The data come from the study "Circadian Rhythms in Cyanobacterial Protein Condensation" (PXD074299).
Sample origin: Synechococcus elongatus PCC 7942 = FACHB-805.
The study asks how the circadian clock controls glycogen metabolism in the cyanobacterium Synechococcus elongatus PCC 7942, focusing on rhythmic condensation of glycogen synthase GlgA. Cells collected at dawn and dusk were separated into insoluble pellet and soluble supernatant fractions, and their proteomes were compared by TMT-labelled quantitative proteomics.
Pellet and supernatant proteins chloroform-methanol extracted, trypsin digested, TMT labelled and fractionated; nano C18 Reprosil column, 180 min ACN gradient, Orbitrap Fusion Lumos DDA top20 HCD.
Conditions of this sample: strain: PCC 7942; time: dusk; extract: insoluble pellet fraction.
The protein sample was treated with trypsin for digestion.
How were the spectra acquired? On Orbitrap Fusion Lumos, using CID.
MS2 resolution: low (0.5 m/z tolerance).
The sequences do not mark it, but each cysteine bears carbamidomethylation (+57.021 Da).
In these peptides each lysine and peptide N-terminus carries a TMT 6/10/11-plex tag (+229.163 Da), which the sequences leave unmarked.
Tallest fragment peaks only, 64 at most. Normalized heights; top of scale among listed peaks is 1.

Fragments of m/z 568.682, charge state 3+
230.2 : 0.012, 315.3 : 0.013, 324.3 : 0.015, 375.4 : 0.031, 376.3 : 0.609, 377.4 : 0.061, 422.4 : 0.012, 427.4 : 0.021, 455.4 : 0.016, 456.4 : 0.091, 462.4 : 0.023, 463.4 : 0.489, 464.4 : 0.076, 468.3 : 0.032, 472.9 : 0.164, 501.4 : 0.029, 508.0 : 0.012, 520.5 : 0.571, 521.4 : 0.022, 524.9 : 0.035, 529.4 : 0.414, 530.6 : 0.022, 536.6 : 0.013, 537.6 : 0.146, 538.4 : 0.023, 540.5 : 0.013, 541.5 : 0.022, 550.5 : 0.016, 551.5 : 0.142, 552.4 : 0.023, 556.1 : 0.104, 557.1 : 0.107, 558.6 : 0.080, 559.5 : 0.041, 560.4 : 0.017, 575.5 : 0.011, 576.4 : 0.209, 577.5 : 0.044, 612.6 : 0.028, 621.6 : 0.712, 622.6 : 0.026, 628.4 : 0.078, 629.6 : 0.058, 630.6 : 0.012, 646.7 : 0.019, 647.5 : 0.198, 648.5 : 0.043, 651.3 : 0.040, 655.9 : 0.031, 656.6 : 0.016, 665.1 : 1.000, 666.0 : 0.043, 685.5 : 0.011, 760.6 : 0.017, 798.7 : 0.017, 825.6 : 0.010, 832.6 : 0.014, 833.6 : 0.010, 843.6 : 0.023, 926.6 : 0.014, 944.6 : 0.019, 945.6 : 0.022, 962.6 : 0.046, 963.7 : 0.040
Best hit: DVLASQTLALSK
Estimated confidence: firm
Other possibilities: nothing close
Modifications: only the fixed ones
Calculated monoisotopic mass: 1703.0235 Da
Protein: 3-isopropylmalate dehydratase large subunit (leuC, Q31LZ1)
Location: 152-163
Species: Synechococcus elongatus
Assigned peaks: 376.3 -> y1, 377.4 -> y1 isotope, 463.4 -> y2, 464.4 -> y2 isotope, 472.9 -> b7^2, 520.5 -> b8-H2O^2, 529.4 -> b8^2 or a3, 556.1 -> b9-H2O^2, 576.4 -> y3, 577.5 -> y3 isotope, 621.6 -> b10^2, 628.4 -> b4, 647.5 -> y4, 648.5 -> y4 isotope, 665.1 -> b11^2, 944.6 -> b7